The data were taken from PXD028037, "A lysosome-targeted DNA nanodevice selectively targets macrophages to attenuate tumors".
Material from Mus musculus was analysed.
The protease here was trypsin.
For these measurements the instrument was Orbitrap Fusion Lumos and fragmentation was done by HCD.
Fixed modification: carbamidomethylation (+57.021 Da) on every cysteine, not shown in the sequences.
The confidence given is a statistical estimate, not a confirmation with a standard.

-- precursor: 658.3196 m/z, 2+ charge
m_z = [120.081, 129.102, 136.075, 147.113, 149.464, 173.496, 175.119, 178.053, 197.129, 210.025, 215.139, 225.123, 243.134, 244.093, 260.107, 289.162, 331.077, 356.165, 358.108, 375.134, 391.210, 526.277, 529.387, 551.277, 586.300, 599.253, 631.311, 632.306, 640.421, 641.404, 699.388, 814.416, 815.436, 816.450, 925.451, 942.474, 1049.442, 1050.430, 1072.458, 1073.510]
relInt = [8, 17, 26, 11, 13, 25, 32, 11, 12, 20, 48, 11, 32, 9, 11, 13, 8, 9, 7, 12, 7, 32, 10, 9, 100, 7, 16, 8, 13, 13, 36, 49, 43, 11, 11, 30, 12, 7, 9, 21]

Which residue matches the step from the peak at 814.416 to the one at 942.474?
A gap of 128.058 fits glutamine (Q), residue mass 128.059.

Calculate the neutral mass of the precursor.
It is 1314.625 Da, since (m/z − 1.00728) × 2 gives that value.

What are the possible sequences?
ELMQDLPAENR, 0.99

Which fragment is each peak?
175.119	y1
215.139	a2
225.123	b2-H2O
243.134	b2
244.093	int QD
260.107	int MQ
289.162	y2
356.165	b3-H2O
375.134	int MQD
586.300	y5
599.253	b5-H2O
699.388	y6
814.416	y7
925.451	y8-NH3
942.474	y8
1073.510	y9

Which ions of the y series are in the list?
y1, y2, y5, y6, y7, y8 and y9.

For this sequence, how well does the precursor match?
Using the theoretical m/z of 658.3192, one obtains an error of +0.6 ppm.